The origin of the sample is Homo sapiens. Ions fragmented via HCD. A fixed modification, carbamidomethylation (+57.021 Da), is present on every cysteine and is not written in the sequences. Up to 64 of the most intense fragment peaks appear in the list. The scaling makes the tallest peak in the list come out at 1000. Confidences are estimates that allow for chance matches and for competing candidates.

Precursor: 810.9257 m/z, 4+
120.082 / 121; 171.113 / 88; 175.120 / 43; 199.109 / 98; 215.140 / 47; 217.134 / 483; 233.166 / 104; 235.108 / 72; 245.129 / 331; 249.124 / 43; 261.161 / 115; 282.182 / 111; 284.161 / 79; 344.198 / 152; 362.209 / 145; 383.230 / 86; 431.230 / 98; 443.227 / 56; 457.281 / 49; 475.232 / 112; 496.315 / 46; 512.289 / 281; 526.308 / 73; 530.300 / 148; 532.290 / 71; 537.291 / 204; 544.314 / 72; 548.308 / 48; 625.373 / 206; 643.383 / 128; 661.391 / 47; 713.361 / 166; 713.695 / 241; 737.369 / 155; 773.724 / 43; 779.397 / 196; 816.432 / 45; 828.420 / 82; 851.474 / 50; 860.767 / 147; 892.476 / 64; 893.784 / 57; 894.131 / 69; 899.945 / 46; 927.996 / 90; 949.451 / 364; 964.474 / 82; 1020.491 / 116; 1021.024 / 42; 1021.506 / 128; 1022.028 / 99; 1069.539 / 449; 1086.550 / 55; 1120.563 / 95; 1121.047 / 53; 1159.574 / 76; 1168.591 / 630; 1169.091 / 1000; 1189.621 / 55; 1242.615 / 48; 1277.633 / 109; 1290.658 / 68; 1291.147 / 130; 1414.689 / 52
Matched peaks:
| m/z | ion |
|---|---|
| 175.120 | y1 +R |
| 537.291 | y4 +PHQ |
| 737.369 | y6 +AE |
| 949.451 | y8 +PD |
| 475.232 | y8^2 |
| 1020.491 | y9 +A |
| 1277.633 | y12 +GSL |
| 1414.689 | y13 +H |
| 899.945 | y17^2 |
| 964.474 | y18^2 +E |
| 1021.024 | y19^2 +L |
| 1069.539 | y20^2 +P |
| 713.361 | y20^3 |
| 1168.591 | y22^2 +PT |
| 779.397 | y22^3 |
| 828.420 | y23^3 +F |
| 1290.658 | y24^2 +P |
| 860.767 | y24^3 |
| 893.784 | y25^3 +V |
| 261.161 | b2 +IF |
| 362.209 | b3 +T |
| 661.391 | b6 +LSV |
| 1159.574 | y22-H2O^2 |
| 344.198 | b3-H2O |
| 457.281 | b4-H2O |
| 544.314 | b5-H2O |
| 643.383 | b6-H2O |
| 233.166 | a2 |
| 171.113 | int(PT-CO) |
| 199.109 | int(PT) |
| 215.140 | int(TL) |
| 217.134 | int(PF-CO) |
| 245.129 | int(PF) |
| 249.124 | int(FT) |
| 282.182 | int(LAP) |
| 284.161 | int(SVP) |
| 431.230 | int(SVPF) |
| 443.227 | int(PFPT) |
| 120.082 | imm F |
| 713.695 | y20^3 13C |
| 1169.091 | y22^2 13C |
Shortlist:
#1 IFTLSVPFPTPLEAEIAHGSLAPDAEPHQR: 99%
Modifications: none
Formula: C148H226N38O44
Calculated mass: 3239.6615 Da
Mass error: +3.8 ppm
Matched intensity: 77%
Bond coverage: 17 of 29
Protein: EKC/KEOPS complex subunit LAGE3 (LAGE3, Q14657)
Location: 62-91
Stretches of unproven order: I1-F2, L4-S5, P9-T10, A14-A17, G19-L21, P23-D24, A25-E26, P27-Q29